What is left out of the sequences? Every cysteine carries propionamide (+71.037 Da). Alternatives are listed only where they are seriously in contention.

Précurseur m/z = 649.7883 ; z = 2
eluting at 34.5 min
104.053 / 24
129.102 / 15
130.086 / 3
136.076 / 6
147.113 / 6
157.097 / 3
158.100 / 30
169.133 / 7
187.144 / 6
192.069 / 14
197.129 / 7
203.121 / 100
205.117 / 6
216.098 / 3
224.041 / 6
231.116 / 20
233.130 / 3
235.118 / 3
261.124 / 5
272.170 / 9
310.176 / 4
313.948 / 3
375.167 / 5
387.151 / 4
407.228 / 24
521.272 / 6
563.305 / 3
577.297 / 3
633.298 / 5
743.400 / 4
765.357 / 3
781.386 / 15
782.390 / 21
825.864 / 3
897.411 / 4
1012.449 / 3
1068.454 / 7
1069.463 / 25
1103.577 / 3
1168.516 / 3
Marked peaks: 104.053: immonium M, 129.102: y1-18, 130.086: y1-17, 136.076: immonium Y, 147.113: y1, 157.097: int(VG), 203.121: a2, 231.116: b2, 233.130: int(PY-28), 261.124: int(PY), 310.176: y2, 375.167: int(PYN), 387.151: int(VGDD), 407.228: y3, 521.272: y4, 781.386: y6, 1068.454: y9
Match: MVGDDPYNPYK, probability 99%
Mods: none | Formula: C58H83N13O19S | Mass error: -2.2 ppm | Matched intensity: 59% | From protein: Protein-lysine 6-oxidase (Lox, P28301) | Protein positions: 160-170 | Observed mass: 1297.562 Da | Residues whose order the peaks leave open: M1-V2, G3-D5, P6-Y7

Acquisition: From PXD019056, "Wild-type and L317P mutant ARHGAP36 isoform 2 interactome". The sample was taken from Mus musculus. Sample conditions: strain: NIH-3T3; material: fibroblast cells; treatment: retroviral transduction of ARHGAP36-LAP; time: 24 hours after transduction; medium: DMEM with 10% calf serum; extract: LAP tandem affinity purification (anti-GFP and S-protein beads), on-bead digest. The peptides come from proteins digested with trypsin.